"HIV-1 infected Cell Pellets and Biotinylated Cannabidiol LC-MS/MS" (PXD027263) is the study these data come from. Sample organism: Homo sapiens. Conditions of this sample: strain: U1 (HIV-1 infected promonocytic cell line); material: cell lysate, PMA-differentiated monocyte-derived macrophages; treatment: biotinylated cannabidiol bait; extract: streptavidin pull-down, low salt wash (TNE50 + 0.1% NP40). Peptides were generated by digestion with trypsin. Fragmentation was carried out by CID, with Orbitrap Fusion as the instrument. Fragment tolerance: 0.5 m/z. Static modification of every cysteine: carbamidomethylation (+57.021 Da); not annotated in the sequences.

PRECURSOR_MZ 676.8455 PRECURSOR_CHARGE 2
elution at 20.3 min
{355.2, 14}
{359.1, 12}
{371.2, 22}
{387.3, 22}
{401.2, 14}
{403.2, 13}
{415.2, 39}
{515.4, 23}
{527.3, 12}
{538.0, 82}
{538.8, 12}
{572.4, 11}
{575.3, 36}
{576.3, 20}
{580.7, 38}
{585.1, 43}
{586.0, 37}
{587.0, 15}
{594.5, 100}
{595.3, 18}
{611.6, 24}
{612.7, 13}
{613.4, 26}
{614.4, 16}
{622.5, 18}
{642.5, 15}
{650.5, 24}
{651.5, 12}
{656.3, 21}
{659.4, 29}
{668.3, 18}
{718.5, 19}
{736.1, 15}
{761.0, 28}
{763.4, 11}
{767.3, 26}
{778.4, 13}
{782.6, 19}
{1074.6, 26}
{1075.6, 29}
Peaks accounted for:
y6 650.5
y7 778.4
y10++ 585.1
b5 575.3
b10 1074.6
b10++ 538.0
b11++ 594.5
y6 M+1 651.5
Plausible peptides: {"ALQDFKEGNAIF": 0.35}
Measured neutral mass: 1351.676 Da